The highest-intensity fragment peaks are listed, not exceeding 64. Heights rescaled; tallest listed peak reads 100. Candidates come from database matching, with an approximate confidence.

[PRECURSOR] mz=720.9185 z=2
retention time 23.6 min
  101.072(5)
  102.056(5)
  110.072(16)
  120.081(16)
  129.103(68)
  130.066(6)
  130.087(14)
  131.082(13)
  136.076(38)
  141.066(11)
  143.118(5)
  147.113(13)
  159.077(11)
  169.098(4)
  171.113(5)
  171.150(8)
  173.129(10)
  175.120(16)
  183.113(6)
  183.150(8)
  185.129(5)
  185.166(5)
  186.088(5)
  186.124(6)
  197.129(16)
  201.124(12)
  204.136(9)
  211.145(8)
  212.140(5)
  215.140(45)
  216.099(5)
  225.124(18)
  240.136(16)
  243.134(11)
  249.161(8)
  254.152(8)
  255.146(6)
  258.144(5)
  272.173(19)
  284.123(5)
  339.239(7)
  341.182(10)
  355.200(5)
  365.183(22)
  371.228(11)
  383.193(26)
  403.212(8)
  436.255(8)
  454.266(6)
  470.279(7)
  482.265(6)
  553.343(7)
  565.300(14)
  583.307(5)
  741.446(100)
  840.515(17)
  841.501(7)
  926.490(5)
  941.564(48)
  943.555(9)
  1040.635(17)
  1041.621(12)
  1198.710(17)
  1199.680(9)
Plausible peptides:
- ELGTVTVPIKMPR (firm)
Formula: C64H113N17O18S; Calculated mass: 1439.8170 Da; Mass error: +3.8 ppm; Bonds covered: 8 of 12; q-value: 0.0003; Protein: Large ribosomal subunit protein bL9 (rplI, A0A0K2G6G8); Position in protein: 122-134; Taxon: Nitrospira moscoviensis; Precursor neutral mass: 1439.822 Da
Ions assigned: 741.446 is y6 | 941.564 is y8 | 215.140 is a2 | 383.193 is b4-18 | 272.173 is y2 | 225.124 is b2-18 | 840.515 is y7 | 1040.635 is y9 | 1198.710 is y11 | 175.120 is y1 | 197.129 is internal-VP | 240.136 is internal-GTV-18 | 131.082 is internal-GT-28 | 201.124 is internal-TV | 159.077 is internal-GT | 371.228 is y6(2+) | 243.134 is b2 | 141.066 is internal-GT-18 | 173.129 is internal-TV-28 | 211.145 is internal-PI | 183.150 is internal-PI-28 | 403.212 is y3 | 339.239 is internal-PIK | 470.279 is internal-PIKM | 255.146 is y2-17 | 183.113 is internal-TV-18 | 482.265 is b5-18 | 258.144 is internal-GTV | 583.307 is b6-18 | 171.113 is internal-LG | 143.118 is internal-LG-28 | 102.056 is a1

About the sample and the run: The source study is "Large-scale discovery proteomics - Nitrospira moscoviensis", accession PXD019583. The sample analysed here came from Nitrospira moscoviensis. Sample details: strain: M-1; genome: NZ_CP011801.1; material: cells; medium: NOB mineral salts medium with nitrite; setting: membrane bioreactor, steady state; extract: membrane protein fraction (DDM solubilised). The protease used was trypsin. Which instrument? Q Exactive.